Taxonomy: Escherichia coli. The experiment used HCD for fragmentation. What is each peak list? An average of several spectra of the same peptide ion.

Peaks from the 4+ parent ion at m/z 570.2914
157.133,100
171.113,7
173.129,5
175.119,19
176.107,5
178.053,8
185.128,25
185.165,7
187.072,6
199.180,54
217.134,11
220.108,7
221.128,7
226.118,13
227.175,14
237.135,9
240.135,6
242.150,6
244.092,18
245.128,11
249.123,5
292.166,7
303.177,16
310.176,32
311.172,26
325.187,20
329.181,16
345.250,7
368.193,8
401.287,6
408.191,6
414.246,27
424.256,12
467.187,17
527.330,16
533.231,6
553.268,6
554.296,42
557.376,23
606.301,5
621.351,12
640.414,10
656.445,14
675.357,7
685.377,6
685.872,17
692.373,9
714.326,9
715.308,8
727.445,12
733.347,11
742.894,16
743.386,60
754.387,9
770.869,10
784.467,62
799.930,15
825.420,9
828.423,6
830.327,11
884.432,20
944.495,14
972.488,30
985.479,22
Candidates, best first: {"ALGSPIRGGEAFHTGC(+57.02)IPFYK": 0.90}
PTMs: carbamidomethylation on C16 | Elemental formula: C104H156N28O28S | Calculated monoisotopic mass: 2277.1365 Da | Backbone bonds with an ion: 7 of 20 | Organism: Escherichia coli | Stretches of unproven order: A1-L2, P5-H13, G15-I17, P18-F19, Y20-K21
Peak assignments:
a2: 157.13
b2: 185.13
b3: 242.15
int GGE: 244.09
y2-H2O: 292.17
y2: 310.18
b4-H2O: 311.17
b4: 329.18
int PFY: 408.19
y4: 554.30
y7: 884.43
y8: 985.48